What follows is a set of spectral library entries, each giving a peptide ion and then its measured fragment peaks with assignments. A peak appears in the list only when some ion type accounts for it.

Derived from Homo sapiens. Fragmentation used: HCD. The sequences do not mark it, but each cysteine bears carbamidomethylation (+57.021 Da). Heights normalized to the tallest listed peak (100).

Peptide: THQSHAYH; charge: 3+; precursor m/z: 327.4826
110.071: 79% "imm H"
136.076: 14% "imm Y"
156.077: 100% "y1"
197.103: 4% "internal SH-CO"
209.103: 10% "internal HA"
211.119: 5% "a2"
221.103: 7% "b2-H2O"
225.098: 8% "internal SH"
239.114: 22% "b2"
264.121: 11% "y4²⁺"
266.125: 12% "internal HQ"
293.800: 49% "y7³⁺"
296.135: 13% "b5²⁺"
301.129: 9% "y2-H2O"
319.140: 25% "y2"
321.478: 5% "precursor-H2O³⁺"
335.146: 6% "internal HQS-H2O"
353.157: 8% "internal HQS"
362.661: 9% "y6-H2O²⁺"
363.153: 13% "y6-NH3²⁺"
367.172: 5% "b3"
371.667: 6% "y6²⁺"
372.167: 9% "y3-H2O"
390.177: 26% "y3"
436.193: 4% "b4-H2O"
440.197: 7% "y7²⁺"
490.214: 4% "internal HQSH"
527.235: 4% "y4"
614.269: 4% "y5"
Certainty: near certain

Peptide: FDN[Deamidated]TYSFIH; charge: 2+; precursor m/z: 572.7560
110.072: 15% "imm H"
120.081: 100% "imm F"
136.076: 20% "imm Y"
156.077: 35% "y1"
189.088: 4% "internal N[Deamidated]T-CO"
217.083: 2% "internal N[Deamidated]T"
235.108: 20% "a2"
251.152: 2% "y2-H2O"
263.104: 11% "b2"
265.119: 2% "internal TY"
269.162: 10% "y2"
416.228: 4% "y3"
503.265: 4% "y4"
666.327: 8% "y5"
767.373: 3% "y6"
882.404: 7% "y7"
997.434: 4% "y8"
Certainty: near certain